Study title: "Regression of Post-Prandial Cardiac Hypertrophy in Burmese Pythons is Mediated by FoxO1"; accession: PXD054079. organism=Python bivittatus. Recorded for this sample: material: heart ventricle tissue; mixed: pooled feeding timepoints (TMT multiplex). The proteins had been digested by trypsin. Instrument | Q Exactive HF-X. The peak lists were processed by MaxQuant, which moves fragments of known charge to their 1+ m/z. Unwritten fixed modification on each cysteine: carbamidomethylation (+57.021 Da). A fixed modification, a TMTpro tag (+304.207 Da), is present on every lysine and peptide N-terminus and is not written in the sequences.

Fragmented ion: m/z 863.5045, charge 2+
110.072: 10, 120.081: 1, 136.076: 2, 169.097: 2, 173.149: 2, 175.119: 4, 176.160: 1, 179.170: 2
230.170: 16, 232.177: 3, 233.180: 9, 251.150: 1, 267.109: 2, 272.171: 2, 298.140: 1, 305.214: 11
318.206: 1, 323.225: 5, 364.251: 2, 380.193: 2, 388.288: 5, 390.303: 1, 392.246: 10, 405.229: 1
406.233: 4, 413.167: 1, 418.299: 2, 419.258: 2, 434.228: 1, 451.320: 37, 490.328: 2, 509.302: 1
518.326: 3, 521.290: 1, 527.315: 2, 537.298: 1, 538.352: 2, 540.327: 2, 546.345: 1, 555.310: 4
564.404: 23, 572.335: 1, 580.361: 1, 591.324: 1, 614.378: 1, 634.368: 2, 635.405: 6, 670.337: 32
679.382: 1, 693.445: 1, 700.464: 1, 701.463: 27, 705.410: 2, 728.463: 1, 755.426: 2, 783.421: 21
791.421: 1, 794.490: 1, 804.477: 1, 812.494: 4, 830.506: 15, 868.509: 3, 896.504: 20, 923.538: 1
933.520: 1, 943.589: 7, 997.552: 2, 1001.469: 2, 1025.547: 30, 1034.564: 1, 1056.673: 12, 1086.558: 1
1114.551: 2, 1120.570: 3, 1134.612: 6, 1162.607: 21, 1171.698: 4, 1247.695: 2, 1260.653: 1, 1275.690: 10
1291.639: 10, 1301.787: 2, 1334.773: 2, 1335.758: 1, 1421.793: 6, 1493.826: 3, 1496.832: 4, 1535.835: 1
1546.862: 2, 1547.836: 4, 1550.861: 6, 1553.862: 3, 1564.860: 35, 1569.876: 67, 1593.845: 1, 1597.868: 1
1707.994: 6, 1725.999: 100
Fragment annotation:
* 110.072 = immonium H
* 136.076 = immonium Y
* 251.150 = int HL
* 267.109 = int EH
* 305.214 = tag ion
* 364.251 = a1
* 380.193 = int IEH
* 392.246 = b1
* 451.320 = y1
* 527.315 = a2
* 537.298 = b2-H2O
* 555.310 = b2
* 564.404 = y2
* 670.337 = b3
* 701.463 = y3
* 755.426 = a4
* 783.421 = b4
* 812.494 = y4-H2O
* 830.506 = y4
* 868.509 = a5
* 896.504 = b5
* 943.589 = y5
* 997.552 = a6
* 1025.547 = b6
* 1056.673 = y6
* 1134.612 = a7
* 1162.607 = b7
* 1171.698 = y7
* 1247.695 = a8
* 1275.690 = b8
* 1334.773 = y8
* 1725.999 = prec
Ranking:
- SYDLIEHLK - 0.99
Precursor mass error: -0.8 ppm
Share of listed intensity explained: 61%
Backbone bonds with an ion: 8 of 8
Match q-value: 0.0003
From protein: Heparin cofactor 2 (SERPIND1, A0A9F2R8N1)
Taxon: Python bivittatus